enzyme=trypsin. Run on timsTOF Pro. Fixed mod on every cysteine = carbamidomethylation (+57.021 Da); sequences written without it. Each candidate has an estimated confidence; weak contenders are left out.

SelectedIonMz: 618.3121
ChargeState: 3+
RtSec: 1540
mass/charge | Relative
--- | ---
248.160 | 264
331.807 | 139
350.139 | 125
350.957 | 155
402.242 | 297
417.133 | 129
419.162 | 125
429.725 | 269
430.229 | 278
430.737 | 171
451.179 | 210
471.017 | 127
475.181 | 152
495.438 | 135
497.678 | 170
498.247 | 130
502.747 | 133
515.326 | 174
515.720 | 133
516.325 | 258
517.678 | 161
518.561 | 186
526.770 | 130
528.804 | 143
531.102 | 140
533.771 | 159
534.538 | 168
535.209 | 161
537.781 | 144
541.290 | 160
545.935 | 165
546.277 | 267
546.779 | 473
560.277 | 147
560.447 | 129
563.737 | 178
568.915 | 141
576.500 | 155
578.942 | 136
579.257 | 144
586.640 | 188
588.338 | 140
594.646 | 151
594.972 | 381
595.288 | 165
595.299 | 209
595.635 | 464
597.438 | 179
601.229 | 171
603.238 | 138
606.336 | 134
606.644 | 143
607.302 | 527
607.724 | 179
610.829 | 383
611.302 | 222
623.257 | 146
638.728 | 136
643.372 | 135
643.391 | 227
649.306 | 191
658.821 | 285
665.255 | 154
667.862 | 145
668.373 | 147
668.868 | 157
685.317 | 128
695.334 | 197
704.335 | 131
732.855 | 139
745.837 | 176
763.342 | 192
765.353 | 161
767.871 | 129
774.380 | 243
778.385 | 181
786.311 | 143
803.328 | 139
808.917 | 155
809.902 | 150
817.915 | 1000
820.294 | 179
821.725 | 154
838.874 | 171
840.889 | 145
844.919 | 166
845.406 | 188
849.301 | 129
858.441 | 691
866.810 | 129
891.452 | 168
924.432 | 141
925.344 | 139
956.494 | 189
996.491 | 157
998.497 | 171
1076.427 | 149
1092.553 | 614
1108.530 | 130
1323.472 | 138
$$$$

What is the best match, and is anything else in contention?
AFGDELKPHPELEAATK - very high

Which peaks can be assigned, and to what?
m/z 248.160: y2
m/z 610.829: y11++
m/z 817.915: y15++
m/z 891.452: y16++
m/z 858.441: b8
m/z 429.725: b8++
m/z 498.247: b9++
m/z 1092.553: b10
m/z 546.779: b10++
m/z 611.302: b11++
m/z 767.871: b14++
m/z 808.917: y15-H2O++
m/z 537.781: b10-H2O++
m/z 844.919: b16-H2O++
m/z 845.406: b16-NH3++
m/z 430.229: b8++ iso1